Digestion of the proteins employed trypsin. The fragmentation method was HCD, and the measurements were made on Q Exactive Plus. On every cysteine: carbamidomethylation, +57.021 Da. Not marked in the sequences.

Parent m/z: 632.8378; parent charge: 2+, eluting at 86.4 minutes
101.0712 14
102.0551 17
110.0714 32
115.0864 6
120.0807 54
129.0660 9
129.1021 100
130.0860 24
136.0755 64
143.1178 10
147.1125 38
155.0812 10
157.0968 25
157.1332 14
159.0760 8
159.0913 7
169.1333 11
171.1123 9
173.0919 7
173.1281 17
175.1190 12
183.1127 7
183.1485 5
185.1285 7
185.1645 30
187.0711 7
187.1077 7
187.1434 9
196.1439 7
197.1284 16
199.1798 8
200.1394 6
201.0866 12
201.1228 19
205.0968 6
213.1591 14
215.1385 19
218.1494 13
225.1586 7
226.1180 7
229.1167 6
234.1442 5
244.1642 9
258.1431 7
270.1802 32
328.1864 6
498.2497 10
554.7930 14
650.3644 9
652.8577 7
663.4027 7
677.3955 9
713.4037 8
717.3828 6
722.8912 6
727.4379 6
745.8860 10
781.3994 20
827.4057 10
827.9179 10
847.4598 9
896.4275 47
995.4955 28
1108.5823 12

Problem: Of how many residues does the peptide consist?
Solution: 11 residues in total.

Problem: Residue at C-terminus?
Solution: Lysine (K)

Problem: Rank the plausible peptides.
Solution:
#1 GVLVDMFREAK, 0.99

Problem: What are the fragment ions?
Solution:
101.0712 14 n/a
102.0551 17 imm(E)
110.0714 32 n/a
115.0864 6 n/a
120.0807 54 imm(F)
129.0660 9 n/a
129.1021 100 a2
130.0860 24 y1-NH3
136.0755 64 n/a
143.1178 10 n/a
147.1125 38 y1
155.0812 10 n/a
157.0968 25 b2
157.1332 14 n/a
159.0760 8 n/a
159.0913 7 n/a
169.1333 11 n/a
171.1123 9 n/a
173.0919 7 EA-CO internal
173.1281 17 n/a
175.1190 12 n/a
183.1127 7 n/a
183.1485 5 n/a
185.1285 7 n/a
185.1645 30 VL-CO internal
187.0711 7 n/a
187.1077 7 n/a
187.1434 9 n/a
196.1439 7 n/a
197.1284 16 n/a
199.1798 8 n/a
200.1394 6 y2-H2O
201.0866 12 EA internal
201.1228 19 y2-NH3
205.0968 6 n/a
213.1591 14 VL internal
215.1385 19 n/a
218.1494 13 y2
225.1586 7 n/a
226.1180 7 n/a
229.1167 6 n/a
234.1442 5 n/a
244.1642 9 n/a
258.1431 7 n/a
270.1802 32 b3
328.1864 6 LVD internal
498.2497 10 y8^2
554.7930 14 y9^2
650.3644 9 y5
652.8577 7 n/a
663.4027 7 n/a
677.3955 9 n/a
713.4037 8 n/a
717.3828 6 n/a
722.8912 6 n/a
727.4379 6 n/a
745.8860 10 n/a
781.3994 20 y6
827.4057 10 n/a
827.9179 10 n/a
847.4598 9 n/a
896.4275 47 y7
995.4955 28 y8
1108.5823 12 y9

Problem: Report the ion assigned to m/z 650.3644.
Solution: The annotation at m/z 650.3644 is y5, which stands for the last 5 residues (FREAK), charge 1+.

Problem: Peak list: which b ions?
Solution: b2 and b3.

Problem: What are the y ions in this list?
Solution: y1, y2, y5, y6, y7, y8 and y9.

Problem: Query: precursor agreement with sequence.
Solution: The calculated m/z equals 632.8395; accordingly, the error equals -2.8 ppm.